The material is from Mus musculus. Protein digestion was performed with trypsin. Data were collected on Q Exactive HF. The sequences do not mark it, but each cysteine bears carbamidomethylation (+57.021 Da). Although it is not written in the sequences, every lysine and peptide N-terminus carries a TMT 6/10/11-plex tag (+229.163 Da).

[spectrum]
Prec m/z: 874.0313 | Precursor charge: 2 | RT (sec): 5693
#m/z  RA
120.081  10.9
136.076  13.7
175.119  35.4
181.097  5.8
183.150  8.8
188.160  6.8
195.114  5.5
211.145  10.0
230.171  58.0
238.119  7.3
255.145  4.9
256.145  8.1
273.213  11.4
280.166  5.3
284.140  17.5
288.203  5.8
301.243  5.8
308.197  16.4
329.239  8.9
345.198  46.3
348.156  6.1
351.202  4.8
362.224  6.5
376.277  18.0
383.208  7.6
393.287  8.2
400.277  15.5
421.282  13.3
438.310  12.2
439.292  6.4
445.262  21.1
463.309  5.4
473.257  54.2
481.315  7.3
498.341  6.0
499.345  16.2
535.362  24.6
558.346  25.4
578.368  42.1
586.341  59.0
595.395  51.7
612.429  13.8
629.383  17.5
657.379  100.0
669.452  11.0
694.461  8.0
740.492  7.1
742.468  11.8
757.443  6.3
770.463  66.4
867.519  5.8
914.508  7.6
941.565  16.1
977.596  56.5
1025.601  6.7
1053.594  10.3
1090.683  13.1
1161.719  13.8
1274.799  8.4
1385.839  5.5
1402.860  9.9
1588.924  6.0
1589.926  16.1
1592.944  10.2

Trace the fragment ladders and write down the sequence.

The precursor, m/z 874.0313 with charge state 2+, has neutral mass 1746.048 Da.

Starting from water plus a proton (19.018), the y series reads from the C-terminus:
y1 175.119: +156.101 = R
y2 288.203: +113.084 = L/I
y4 498.341: +210.138 = tentatively L/I + P, order unknown
y5 595.395: +97.054 = P
y6 694.461: +99.066 = V
y8 977.596: +283.135 = tentatively P + W, order unknown
y9 1090.683: +113.087 = L/I
y10 1161.719: +71.036 = A
y11 1274.799: +113.080 = L/I
y12 1402.860: +128.061 = Q
Last y -> MH+ (whole peptide): 344.20 = D with the terminal +229.16

b ladder, read from the N-terminal end, beginning with a proton (1.007):
b1 345.198: +344.191 = D with the terminal +229.16
b2 473.257: +128.059 = Q
b3 586.341: +113.084 = L/I
b4 657.379: +71.038 = A
b5 770.463: +113.084 = L/I
b6 867.519: +97.056 = P
b7 1053.594: +186.075 = W

Putting the steps together: DQLALPWVP<gap 210.138>LR. This is not a full sequence. Mass does not tell L from I, so L stands for either.

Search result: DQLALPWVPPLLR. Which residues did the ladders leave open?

210.138: PL, 210.137 by calculation
Its calculated mass is 1746.040 Da, and the precursor gives 1746.048.

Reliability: firm
Marked peaks:
- 175.119: y1+
- 183.150: int. LP-CO
- 195.114: int. PP
- 211.145: int. LP
- 230.171: cleaved tag
- 256.145: int. PW-CO
- 284.140: int. PW
- 288.203: y2+
- 308.197: int. PPL
- 345.198: b1+
- 383.208: int. PWV
- 421.282: int. PPLL
- 445.262: a2+
- 473.257: b2+
- 481.315: y4-NH3+
- 498.341: y4+
- 558.346: a3+
- 578.368: y5-NH3+
- 586.341: b3+
- 595.395: y5+
- 629.383: a4+
- 657.379: b4+
- 694.461: y6+
- 742.468: a5+
- 770.463: b5+
- 867.519: b6+
- 977.596: y8+
- 1025.601: a7+
- 1053.594: b7+
- 1090.683: y9+
- 1161.719: y10+
- 1274.799: y11+
- 1385.839: y12-NH3+
- 1402.860: y12+